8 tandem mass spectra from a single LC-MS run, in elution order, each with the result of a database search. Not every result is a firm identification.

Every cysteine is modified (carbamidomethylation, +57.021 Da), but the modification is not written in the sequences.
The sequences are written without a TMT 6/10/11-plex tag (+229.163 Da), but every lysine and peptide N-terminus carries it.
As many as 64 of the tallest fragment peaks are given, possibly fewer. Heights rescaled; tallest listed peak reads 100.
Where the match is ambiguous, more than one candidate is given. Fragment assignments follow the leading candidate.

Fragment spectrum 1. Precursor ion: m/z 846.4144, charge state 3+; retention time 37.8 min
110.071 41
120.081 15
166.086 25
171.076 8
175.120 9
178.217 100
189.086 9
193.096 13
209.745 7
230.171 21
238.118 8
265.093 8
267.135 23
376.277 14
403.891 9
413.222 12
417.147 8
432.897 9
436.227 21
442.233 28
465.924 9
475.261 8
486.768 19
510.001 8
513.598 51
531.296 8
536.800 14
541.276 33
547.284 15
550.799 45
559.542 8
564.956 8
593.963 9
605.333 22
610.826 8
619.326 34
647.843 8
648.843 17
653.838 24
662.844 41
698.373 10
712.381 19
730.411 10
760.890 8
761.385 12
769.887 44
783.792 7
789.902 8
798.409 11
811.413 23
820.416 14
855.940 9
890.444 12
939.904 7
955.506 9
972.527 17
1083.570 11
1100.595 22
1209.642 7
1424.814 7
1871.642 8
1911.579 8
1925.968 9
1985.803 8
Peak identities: H immonium = 110.071, F immonium = 120.081, y1+ = 166.086, internal ST-H2O = 171.076, internal ST = 189.086, cleaved tag = 230.171, y2+ = 267.135, b6++ = 486.768, b7++ = 550.799, b8-NH3++ = 610.826, b8++ = 619.326, b9-H2O++ = 653.838, b9++ = 662.844, b10++ = 712.381, b4+ = 730.411, b11-H2O++ = 760.890, b11-NH3++ = 761.385, b11++ = 769.887, b12-H2O++ = 811.413, b12++ = 820.416, b13++ = 855.940, b14-H2O++ = 890.444, b6-NH3+ = 955.506, b6+ = 972.527, b7-NH3+ = 1083.570, b7+ = 1100.595
Best hit: SRQELEQHSVDTASTSDAVTF (prob. 0.99)
Theoretical neutral mass: 2536.2244 Da
Protein: Cytoplasmic dynein 1 heavy chain 1 (Dync1h1, Q9JHU4)
Taxon: Mus musculus
Neutral mass: 2536.221 Da

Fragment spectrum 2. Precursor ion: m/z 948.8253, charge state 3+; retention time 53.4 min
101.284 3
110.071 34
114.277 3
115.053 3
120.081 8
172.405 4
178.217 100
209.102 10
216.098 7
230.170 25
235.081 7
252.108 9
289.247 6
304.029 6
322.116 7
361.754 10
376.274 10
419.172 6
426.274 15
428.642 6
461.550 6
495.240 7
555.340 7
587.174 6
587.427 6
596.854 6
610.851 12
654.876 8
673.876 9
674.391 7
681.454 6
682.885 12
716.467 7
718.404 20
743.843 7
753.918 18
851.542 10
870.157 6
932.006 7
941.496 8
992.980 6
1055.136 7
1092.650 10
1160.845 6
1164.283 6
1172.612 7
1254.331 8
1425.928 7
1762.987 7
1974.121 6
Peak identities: H immonium = 110.071, F immonium = 120.081, internal SGA = 216.098, cleaved tag = 230.170, b3++ = 426.274, b1+ = 587.427, b7++ = 610.851, b9-H2O++ = 673.876, b9++ = 682.885, b10++ = 718.404, b11++ = 753.918, b3+ = 851.542, b6+ = 1092.650
Best hit: KYTPSGQSGAAASESLFISNHAY (prob. 0.85)
Theoretical neutral mass: 2843.4496 Da
Protein: Fructose-bisphosphate aldolase A (Aldoa, P05064)
Taxon: Mus musculus
Neutral mass: 2843.454 Da

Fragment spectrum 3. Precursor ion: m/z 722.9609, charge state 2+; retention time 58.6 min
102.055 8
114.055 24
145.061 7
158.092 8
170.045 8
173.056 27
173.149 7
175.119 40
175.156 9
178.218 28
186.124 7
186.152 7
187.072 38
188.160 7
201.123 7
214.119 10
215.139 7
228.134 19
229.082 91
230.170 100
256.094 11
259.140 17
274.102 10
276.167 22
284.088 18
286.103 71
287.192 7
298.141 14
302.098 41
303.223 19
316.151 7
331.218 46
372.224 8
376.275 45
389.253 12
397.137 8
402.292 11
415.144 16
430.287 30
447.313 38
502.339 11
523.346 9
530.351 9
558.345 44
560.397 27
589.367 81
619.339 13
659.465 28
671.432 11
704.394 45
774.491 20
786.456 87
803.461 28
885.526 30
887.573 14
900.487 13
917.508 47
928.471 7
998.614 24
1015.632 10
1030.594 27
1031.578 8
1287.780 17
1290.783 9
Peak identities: cleaved tag = 230.170, a1+ = 303.223, b1+ = 331.218, y1+ = 376.275, a2+ = 402.292, b2+ = 430.287, y2+ = 447.313, a3+ = 530.351, b3+ = 558.345, y3+ = 560.397, y4+ = 659.465, b4+ = 671.432, y5+ = 774.491, b5+ = 786.456, b6+ = 885.526, y6+ = 887.573, b7+ = 998.614, y7+ = 1015.632
Best hit: TVQLDVLAK (prob. 0.99)
Theoretical neutral mass: 1443.9067 Da
Protein: Myotilin (Myot, Q9JIF9)
Taxon: Mus musculus
Neutral mass: 1443.907 Da

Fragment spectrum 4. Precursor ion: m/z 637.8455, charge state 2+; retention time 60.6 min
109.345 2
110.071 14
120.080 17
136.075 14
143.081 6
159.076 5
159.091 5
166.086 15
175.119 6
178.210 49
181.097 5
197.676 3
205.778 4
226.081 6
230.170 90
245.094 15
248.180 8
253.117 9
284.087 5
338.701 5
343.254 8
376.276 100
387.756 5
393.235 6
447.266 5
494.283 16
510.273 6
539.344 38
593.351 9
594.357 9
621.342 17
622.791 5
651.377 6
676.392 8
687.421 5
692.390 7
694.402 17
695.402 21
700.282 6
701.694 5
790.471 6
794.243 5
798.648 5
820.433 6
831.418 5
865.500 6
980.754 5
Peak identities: F immonium = 120.080, Y immonium = 136.075, y1+ = 166.086, cleaved tag = 230.170, y2+ = 253.117, b1+ = 393.235, b2+ = 494.283, b3+ = 593.351, b4-H2O+ = 676.392, b4+ = 694.402
Best hit: YTVTLGGTSF (prob. 0.99)
Theoretical neutral mass: 1273.6757 Da
Protein: Protein FAM210A (Fam210a, Q8BGY7)
Taxon: Mus musculus
Neutral mass: 1273.676 Da

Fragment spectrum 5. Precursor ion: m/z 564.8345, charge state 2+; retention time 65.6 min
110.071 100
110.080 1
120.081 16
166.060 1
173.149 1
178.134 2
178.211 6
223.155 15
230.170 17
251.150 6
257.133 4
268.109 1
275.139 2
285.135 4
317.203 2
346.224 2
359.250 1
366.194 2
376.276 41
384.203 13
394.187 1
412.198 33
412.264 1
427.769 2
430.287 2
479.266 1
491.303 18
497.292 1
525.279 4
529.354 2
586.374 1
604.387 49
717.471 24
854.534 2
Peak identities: no ion series assigned
Best hit: no peptide assigned
Neutral mass: 1127.654 Da

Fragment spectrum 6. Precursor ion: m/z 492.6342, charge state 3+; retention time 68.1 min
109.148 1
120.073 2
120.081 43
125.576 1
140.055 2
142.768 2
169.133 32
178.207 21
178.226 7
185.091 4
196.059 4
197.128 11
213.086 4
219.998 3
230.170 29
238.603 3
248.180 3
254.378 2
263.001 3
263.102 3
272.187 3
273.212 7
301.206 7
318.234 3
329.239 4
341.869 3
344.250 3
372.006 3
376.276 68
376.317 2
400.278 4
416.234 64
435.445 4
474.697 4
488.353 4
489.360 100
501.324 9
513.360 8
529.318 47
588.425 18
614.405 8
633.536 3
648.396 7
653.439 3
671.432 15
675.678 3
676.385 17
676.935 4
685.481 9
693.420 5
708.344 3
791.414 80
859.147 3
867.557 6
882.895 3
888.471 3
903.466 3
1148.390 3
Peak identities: F immonium = 120.081, internal PV-CO = 169.133, internal DP-CO = 185.091, internal PV = 197.128, internal DP = 213.086, cleaved tag = 230.170, internal FD = 263.102, a1+ = 273.212, b1+ = 301.206, y1+ = 376.276, b2+ = 416.234, y2+ = 489.360, a3+ = 501.324, b3+ = 529.318, y3+ = 588.425, a4+ = 648.396, b4+ = 676.385, y4+ = 685.481, b5+ = 791.414, b6+ = 888.471
Best hit: ADLFDPVIK (prob. 0.99)
Theoretical neutral mass: 1474.8801 Da
Protein: Creatine kinase S-type, mitochondrial (Ckmt2, Q6P8J7)
Taxon: Mus musculus
Neutral mass: 1474.881 Da

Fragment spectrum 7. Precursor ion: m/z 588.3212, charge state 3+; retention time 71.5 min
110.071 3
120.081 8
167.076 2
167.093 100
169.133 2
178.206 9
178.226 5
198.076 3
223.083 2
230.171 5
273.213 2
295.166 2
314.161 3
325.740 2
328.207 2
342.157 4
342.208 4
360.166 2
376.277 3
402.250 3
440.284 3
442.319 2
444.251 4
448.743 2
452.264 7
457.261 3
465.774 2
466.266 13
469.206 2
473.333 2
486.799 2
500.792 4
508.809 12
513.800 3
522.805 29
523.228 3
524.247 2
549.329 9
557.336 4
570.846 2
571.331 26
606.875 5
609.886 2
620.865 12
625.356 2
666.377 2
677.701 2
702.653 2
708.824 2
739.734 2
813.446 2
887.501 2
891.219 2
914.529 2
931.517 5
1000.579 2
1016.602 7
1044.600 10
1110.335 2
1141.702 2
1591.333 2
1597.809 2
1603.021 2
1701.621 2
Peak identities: H immonium = 110.071, F immonium = 120.081, cleaved tag = 230.171, a1+ = 273.213, b4++ = 342.208, b2-NH3+ = 440.284, b6-H2O++ = 457.261, b6++ = 466.266, b7-H2O++ = 513.800, b7++ = 522.805, y4+ = 523.228, b8++ = 571.331, b9++ = 620.865, b4-NH3+ = 666.377, b5-NH3+ = 813.446, b6+ = 931.517, a7+ = 1016.602, b7+ = 1044.600
Best hit: ARPEFTLPVHFYG (prob. 0.70)
Neutral mass: 1761.942 Da

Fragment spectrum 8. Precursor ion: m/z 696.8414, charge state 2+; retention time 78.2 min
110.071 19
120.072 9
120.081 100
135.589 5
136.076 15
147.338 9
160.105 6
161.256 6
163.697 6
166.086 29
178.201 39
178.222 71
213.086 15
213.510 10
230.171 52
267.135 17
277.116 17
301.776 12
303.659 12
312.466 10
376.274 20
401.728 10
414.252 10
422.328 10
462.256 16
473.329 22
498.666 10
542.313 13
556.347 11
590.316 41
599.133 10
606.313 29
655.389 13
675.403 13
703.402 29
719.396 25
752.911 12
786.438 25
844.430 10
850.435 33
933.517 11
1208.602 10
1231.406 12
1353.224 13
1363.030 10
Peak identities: F immonium = 120.081, y1+ = 166.086, cleaved tag = 230.171, y2+ = 267.135, b2+ = 462.256, b3+ = 590.316, a4+ = 675.403, b4+ = 703.402, b5-CH4SO+ = 786.438, b5+ = 850.435
Best hit: MTQIM(ox)FETF (prob. 0.90) / M(ox)TQIMFETF (prob. 0.10)
Theoretical neutral mass: 1391.6668 Da
Neutral mass: 1391.668 Da

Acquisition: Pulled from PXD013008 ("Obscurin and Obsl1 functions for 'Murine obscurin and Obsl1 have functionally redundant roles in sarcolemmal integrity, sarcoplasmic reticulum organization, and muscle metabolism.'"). The sample comes from Mus musculus. Conditions of this sample: run type: fraction series; material: tibialis anterior muscle. Protease: trypsin. For these measurements the instrument was LTQ Orbitrap Elite and fragmentation was done by HCD.